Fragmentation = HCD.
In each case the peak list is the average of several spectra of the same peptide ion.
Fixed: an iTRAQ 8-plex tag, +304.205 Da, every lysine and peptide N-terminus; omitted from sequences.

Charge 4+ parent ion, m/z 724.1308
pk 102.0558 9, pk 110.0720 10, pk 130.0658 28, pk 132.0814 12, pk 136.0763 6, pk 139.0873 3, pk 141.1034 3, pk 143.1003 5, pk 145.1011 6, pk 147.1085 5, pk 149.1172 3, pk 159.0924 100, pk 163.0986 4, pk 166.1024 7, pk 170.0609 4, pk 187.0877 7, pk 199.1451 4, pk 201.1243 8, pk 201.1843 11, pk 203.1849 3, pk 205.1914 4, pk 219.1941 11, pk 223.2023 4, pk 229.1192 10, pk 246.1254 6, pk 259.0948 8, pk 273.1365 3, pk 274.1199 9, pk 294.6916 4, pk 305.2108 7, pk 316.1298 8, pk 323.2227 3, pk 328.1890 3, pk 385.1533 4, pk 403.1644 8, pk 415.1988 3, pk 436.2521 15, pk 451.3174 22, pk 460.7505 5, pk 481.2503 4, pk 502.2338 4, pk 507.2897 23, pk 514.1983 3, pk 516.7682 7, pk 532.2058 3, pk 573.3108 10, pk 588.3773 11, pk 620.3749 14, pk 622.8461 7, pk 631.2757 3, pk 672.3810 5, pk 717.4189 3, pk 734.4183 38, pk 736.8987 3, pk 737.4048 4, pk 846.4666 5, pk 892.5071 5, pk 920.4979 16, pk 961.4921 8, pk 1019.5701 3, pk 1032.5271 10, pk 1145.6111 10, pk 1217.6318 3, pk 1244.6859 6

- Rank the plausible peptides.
  MAINWVESWEVVLADEEHK 0.99

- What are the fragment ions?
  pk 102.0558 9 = imm. E, pk 110.0720 10 = imm. H, pk 130.0658 28 = ?, pk 132.0814 12 = ?, pk 136.0763 6 = ?, pk 139.0873 3 = ?, pk 141.1034 3 = ?, pk 143.1003 5 = ?, pk 145.1011 6 = ?, pk 147.1085 5 = ?, pk 149.1172 3 = ?, pk 159.0924 100 = imm. W, pk 163.0986 4 = ?, pk 166.1024 7 = ?, pk 170.0609 4 = ?, pk 187.0877 7 = ?, pk 199.1451 4 = int VV, pk 201.1243 8 = int VE-CO, pk 201.1843 11 = ?, pk 203.1849 3 = ?, pk 205.1914 4 = ?, pk 219.1941 11 = ?, pk 223.2023 4 = ?, pk 229.1192 10 = int VE, pk 246.1254 6 = int SW-CO, pk 259.0948 8 = int EE, pk 273.1365 3 = ?, pk 274.1199 9 = int SW, pk 294.6916 4 = y2^2, pk 305.2108 7 = tag ion, pk 316.1298 8 = int WE, pk 323.2227 3 = ?, pk 328.1890 3 = int EVV, pk 385.1533 4 = int ESW-H2O, pk 403.1644 8 = int ESW, pk 415.1988 3 = int WVE, pk 436.2521 15 = b1, pk 451.3174 22 = y1, pk 460.7505 5 = ?, pk 481.2503 4 = y5^2, pk 502.2338 4 = int WVES, pk 507.2897 23 = b2, pk 514.1983 3 = ?, pk 516.7682 7 = y6^2, pk 532.2058 3 = int ESWE, pk 573.3108 10 = y7^2, pk 588.3773 11 = y2, pk 620.3749 14 = b3, pk 622.8461 7 = y8^2, pk 631.2757 3 = ?, pk 672.3810 5 = y9^2, pk 717.4189 3 = y3, pk 734.4183 38 = b4, pk 736.8987 3 = y10^2, pk 737.4048 4 = y10^2 M+1, pk 846.4666 5 = y4, pk 892.5071 5 = a5, pk 920.4979 16 = b5, pk 961.4921 8 = y5, pk 1019.5701 3 = b6, pk 1032.5271 10 = y6, pk 1145.6111 10 = y7, pk 1217.6318 3 = b8-H2O, pk 1244.6859 6 = y8

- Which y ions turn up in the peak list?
  y1, y2, y3, y4, y5, y6, y7, y8, y9 and y10.

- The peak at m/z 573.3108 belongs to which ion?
  The ion at m/z 573.3108 is y7^2, corresponding to the last 7 residues (LADEEHK), charge 2+.